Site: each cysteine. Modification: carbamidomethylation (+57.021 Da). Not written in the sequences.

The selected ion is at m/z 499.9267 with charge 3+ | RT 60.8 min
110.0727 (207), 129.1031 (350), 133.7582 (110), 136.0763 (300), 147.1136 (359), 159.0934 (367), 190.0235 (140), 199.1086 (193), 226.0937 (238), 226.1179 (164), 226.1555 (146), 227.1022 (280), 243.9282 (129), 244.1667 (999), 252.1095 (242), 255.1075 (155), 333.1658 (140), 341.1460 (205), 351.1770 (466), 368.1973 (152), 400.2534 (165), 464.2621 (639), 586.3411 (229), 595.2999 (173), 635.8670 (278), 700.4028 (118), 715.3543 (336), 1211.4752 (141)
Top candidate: HNVLMSTEWGVPK [99%]
PTMs: none
Share of listed intensity explained: 60%
Protein match: Methanethiol oxidase (LOC110081523, A0A6J0TZM2)
Species: Pogona vitticeps
Neutral mass: 1496.758 Da
Residues the ladder does not order: H1-N2, S6-E8, G10-V11
Fragment matches:
  147.11 y1
  244.17 y2
  400.25 y4
  586.34 y5
  252.11 b2
  351.18 b3
  464.26 b4
  595.30 b5
  129.10 y1-H2O
  226.16 y2-H2O
  333.17 b3-H2O
  110.07 imm H
  159.09 imm W

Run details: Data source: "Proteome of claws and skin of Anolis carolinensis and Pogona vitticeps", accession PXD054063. Organisms in this study: Anolis carolinensis and Pogona vitticeps. Experimental condition: material: back skin. Cleaved with trypsin. The peptide ions were fragmented by HCD; the mass spectrometer was Orbitrap Exploris 480.